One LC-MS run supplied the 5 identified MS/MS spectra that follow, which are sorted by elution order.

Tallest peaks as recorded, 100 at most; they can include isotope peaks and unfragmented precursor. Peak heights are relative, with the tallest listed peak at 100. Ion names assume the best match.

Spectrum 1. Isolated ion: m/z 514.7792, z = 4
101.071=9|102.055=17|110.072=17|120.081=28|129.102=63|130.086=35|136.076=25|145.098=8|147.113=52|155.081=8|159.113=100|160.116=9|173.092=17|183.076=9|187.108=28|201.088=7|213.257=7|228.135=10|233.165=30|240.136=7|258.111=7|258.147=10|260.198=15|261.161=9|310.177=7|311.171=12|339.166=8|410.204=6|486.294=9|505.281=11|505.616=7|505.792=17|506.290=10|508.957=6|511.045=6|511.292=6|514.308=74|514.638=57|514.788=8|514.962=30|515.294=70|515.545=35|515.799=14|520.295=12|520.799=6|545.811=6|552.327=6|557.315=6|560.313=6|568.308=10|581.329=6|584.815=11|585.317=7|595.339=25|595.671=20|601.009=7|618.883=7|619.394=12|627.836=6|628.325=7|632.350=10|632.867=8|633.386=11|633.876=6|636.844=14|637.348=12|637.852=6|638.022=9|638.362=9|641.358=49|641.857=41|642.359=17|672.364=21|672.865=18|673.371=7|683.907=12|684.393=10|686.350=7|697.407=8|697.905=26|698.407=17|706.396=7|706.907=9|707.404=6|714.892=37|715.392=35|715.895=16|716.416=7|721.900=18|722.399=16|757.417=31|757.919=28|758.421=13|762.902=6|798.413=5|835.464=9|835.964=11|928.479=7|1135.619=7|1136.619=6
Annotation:
Imm-Q 101.071
Imm-E 102.055
Imm-H 110.072
y1-H2O 129.102
y1-NH3 130.086
Imm-Y 136.076
y1 147.113
a2 159.113
a2 isotope 160.116
b2 187.108
internal AGV 228.135
internal EAG 258.111
y2 260.198
y14+++ 505.281
y14+++ isotope 505.616
y16+++ 557.315
y10++ 568.308
y11-H2O++ 627.836
y11-NH3++ 628.325
y11++ 636.844
y11++ isotope 637.348
y11++ 2nd isotope 637.852
y12++ 672.364
y12++ isotope 672.865
y12++ 2nd isotope 673.371
y13++ 721.900
y13++ isotope 722.399
y14++ 757.417
y14++ isotope 757.919
y14++ 2nd isotope 758.421
y16++ 835.464
y16++ isotope 835.964
y10 1135.619
y10 isotope 1136.619
Candidates, best first:
#1 SVEAGVAVAHGTYGNRQVLK - 0.99
Elemental formula: C89H146N28O28; Monoisotopic mass: 2055.0861 Da; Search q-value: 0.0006; Protein match: D-aminoacyl-tRNA deacylase 2 (Dtd2, Q8BHA3); Species: Mus musculus

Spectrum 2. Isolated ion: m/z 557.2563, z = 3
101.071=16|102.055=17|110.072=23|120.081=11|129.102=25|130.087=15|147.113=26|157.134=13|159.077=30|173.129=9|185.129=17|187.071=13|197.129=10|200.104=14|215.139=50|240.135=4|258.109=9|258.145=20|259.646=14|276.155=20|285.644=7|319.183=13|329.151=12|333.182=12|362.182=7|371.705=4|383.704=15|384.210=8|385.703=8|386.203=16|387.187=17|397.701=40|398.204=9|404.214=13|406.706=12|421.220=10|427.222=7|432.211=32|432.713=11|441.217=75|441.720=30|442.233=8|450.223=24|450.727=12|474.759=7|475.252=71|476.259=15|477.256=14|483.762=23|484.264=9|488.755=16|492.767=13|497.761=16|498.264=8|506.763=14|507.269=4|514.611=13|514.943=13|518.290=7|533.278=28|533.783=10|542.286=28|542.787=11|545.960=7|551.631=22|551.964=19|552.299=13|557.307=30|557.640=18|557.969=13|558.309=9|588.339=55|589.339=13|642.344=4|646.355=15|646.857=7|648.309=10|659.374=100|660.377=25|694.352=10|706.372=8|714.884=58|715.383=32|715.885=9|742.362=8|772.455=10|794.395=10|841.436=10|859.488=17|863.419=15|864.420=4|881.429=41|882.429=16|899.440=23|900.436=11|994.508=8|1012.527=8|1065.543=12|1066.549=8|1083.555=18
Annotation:
Imm-Q 101.071
Imm-E 102.055
Imm-F 120.081
y1-H2O 129.102
y1-NH3 130.087
y1 147.113
a2 159.077
b2 187.071
y6++ 404.214
y10++ 648.309
y5 694.352
Candidates, best first:
#1 DASTCQEQLDEFRK - 0.90
Elemental formula: C68H108N20O27S; Monoisotopic mass: 1668.7413 Da; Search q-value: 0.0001; Protein match: Microtubule-actin cross-linking factor 1, isoforms 1/2/3/4 (Macf1, Q9QXZ0); Species: Mus musculus
Likely co-fragmented peptide: ELHRFESIAIAQEK (3+, m/z 557.64): y2 276.155, y4 475.252, y5 588.339, y6 659.374, y7 772.455, y8 859.488, b7 899.440, b8 1012.527, b9 1083.555

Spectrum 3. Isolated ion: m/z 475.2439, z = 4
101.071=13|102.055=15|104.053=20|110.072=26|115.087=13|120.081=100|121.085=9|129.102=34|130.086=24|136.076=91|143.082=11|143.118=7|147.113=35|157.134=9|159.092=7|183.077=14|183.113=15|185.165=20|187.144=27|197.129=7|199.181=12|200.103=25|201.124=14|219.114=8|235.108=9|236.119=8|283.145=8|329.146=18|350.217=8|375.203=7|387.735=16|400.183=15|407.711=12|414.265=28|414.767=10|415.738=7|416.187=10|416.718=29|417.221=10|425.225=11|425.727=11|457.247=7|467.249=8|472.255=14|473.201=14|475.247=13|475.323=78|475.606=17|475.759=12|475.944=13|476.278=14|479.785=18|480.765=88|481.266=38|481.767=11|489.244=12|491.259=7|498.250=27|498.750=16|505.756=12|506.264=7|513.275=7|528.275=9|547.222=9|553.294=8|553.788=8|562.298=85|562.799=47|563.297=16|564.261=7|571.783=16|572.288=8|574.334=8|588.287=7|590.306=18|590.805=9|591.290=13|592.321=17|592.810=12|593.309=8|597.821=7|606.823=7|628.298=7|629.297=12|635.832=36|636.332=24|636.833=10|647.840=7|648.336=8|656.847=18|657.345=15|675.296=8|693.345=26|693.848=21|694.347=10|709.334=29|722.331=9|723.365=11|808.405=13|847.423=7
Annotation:
Imm-Q 101.071
Imm-E 102.055
Imm-F 120.081
Imm-F isotope 121.085
y1-H2O 129.102
y1-NH3 130.086
Imm-Y 136.076
y1 147.113
b2-NH3 183.077
b2 200.103
b3 329.146
y9+++ 375.203
y6++ 387.735
b4 400.183
y8-NH3++ 472.255
y8++ 480.765
y8++ isotope 481.266
y8++ 2nd isotope 481.767
y9-H2O++ 553.294
y9-NH3++ 553.788
y9++ 562.298
y9++ isotope 562.799
y9++ 2nd isotope 563.297
b6 628.298
y10++ 635.832
y10++ isotope 636.332
y10++ 2nd isotope 636.833
y11++ 693.345
y11++ isotope 693.848
y11++ 2nd isotope 694.347
Candidates, best first:
#1 AQEALDFYGEVRTRDK - 0.99
Elemental formula: C82H128N24O28; Monoisotopic mass: 1896.9330 Da; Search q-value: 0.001; Protein match: Phosphatidylinositol 3,4,5-trisphosphate 3-phosphatase and dual-specificity protein phosphatase PTEN (Pten, O08586); Species: Mus musculus

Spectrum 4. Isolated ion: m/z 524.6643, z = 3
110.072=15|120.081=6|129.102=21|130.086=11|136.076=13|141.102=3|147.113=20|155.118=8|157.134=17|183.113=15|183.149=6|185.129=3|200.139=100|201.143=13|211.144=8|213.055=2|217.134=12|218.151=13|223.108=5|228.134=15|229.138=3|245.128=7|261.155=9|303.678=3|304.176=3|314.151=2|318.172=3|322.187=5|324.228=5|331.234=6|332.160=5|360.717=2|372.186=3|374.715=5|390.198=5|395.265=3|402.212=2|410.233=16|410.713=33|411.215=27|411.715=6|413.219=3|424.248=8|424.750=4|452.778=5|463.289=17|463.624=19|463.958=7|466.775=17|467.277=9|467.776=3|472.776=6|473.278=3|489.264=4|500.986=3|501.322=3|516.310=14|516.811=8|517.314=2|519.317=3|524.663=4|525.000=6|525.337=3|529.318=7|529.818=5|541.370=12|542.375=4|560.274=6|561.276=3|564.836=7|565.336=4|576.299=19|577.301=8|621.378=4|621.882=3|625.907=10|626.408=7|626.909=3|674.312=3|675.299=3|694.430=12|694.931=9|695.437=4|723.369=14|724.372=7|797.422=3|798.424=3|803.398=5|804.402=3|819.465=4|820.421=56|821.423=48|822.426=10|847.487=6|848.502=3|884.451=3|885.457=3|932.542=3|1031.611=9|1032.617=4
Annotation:
Imm-H 110.072
y1-H2O 129.102
y1-NH3 130.086
y1 147.113
a2 157.134
b2 185.129
y2-H2O 200.139
y2-H2O isotope 201.143
y2 218.151
b5++ 303.678
b3 322.187
internal PIL 324.228
y3 331.234
internal PILA 395.265
b7++ 410.233
y12+++ 463.289
y12+++ isotope 463.624
y12+++ 2nd isotope 463.958
b8++ 466.775
b8++ isotope 467.277
b8++ 2nd isotope 467.776
y13+++ 500.986
y13+++ isotope 501.322
b9++ 516.310
b9++ isotope 516.811
b9++ 2nd isotope 517.314
parent+++ 524.663
parent+++ isotope 525.000
parent+++ 2nd isotope 525.337
y5 541.370
y5 isotope 542.375
b10++ 564.836
b10++ isotope 565.336
b11++ 621.378
b11++ isotope 621.882
y11++ 625.907
y11++ isotope 626.408
y11++ 2nd isotope 626.909
y12++ 694.430
y12++ isotope 694.931
y12++ 2nd isotope 695.437
b7 819.465
b8 932.542
b9 1031.611
b9 isotope 1032.617
Candidates, best first:
#1 ALHQRVNIVPILAK - 0.99
Elemental formula: C72H126N22O17; Monoisotopic mass: 1570.9671 Da; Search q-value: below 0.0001; Protein match: Septin-4 (Septin4, P28661); Species: Mus musculus

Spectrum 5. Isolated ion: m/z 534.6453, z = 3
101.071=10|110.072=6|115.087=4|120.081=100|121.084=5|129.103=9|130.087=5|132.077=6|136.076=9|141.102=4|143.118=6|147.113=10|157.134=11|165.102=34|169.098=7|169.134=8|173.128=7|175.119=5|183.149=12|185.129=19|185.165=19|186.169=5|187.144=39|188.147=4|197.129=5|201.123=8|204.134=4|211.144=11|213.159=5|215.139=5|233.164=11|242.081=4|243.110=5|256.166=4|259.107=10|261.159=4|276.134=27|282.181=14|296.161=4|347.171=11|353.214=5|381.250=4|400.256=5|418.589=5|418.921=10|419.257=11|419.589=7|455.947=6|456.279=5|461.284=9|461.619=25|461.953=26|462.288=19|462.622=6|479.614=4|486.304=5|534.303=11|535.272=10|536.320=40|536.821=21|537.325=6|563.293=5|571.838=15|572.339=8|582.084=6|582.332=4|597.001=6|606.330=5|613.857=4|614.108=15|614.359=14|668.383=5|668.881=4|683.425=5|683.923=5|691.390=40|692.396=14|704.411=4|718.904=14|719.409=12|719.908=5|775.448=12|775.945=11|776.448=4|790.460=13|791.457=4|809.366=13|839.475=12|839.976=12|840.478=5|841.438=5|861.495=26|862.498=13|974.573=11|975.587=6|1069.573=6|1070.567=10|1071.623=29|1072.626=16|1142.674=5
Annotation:
Imm-Q 101.071
Imm-F 120.081
Imm-F isotope 121.084
y1-H2O 129.103
y1-NH3 130.087
Imm-Y 136.076
y1 147.113
internal AIA 256.166
b2-NH3 259.107
b2 276.134
internal IAP 282.181
b3 347.171
internal PLAV 381.250
y11+++ 419.257
y11+++ isotope 419.589
y9++ 536.320
y9++ isotope 536.821
y9++ 2nd isotope 537.325
y10++ 571.838
y10++ isotope 572.339
y5 691.390
y5 isotope 692.396
y6 790.460
y6 isotope 791.457
y7 861.495
y7 isotope 862.498
y8 974.573
y9 1071.623
y9 isotope 1072.626
y10 1142.674
Candidates, best first:
#1 FQAIAPLAVPRYQK - 0.99
Elemental formula: C76H120N20O18; Monoisotopic mass: 1600.9089 Da; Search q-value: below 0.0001; Protein match: Membrane-associated phosphatidylinositol transfer protein 1 (Pitpnm1, O35954); Species: Mus musculus

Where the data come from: Sample organism: Mus musculus. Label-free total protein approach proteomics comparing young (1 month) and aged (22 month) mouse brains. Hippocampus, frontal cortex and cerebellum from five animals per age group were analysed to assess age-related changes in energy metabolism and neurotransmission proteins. Conditions of this sample: strain: C57BL/10J; extract: SDS lysate, MED FASP LysC and trypsin digest. Peptides were generated by digestion with trypsin. For these measurements the instrument was Q Exactive HF and fragmentation was done by HCD.